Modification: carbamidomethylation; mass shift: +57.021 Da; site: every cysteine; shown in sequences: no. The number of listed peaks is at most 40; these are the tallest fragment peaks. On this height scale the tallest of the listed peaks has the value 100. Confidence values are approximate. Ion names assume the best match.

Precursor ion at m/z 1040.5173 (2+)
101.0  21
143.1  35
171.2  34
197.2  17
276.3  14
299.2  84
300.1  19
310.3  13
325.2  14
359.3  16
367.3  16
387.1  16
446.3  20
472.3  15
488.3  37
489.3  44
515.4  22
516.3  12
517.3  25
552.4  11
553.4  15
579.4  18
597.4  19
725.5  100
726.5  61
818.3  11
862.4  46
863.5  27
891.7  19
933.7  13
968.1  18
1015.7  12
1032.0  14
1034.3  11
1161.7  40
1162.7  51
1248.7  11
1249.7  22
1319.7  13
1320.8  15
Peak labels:
a2	143.1
b2	171.2
b3	299.2
y3	359.3
b4	446.3
a5	489.3
y4	515.4
b5	517.3
y6	725.5
y6 13C	726.5
y7	862.4
y7 13C	863.5
y16++	891.7
y8	933.7
y10	1161.7
y11	1248.7
y12	1319.7
Possible identities:
  GLQFAEDASPMAHPIRPDK (99%)
Modified residues: none | Formula: C91H142N26O28S | Calculated monoisotopic mass: 2079.0208 Da | Residues the ladder does not order: G1-L2, E6-D7, P10-M11, P14-I15, P17-K19

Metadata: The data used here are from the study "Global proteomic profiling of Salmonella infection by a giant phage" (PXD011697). This one is from Salmonella phage SPN3US. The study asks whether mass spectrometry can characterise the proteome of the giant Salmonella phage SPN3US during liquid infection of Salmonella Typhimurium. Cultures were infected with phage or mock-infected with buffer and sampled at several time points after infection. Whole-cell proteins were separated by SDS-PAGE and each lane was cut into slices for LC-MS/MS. Recorded for this sample: material: cells; medium: M9CA medium with glucose. The protease here was trypsin. Note that the instrument was Orbitrap Fusion Lumos. MS2 resolution: low (0.5 m/z tolerance).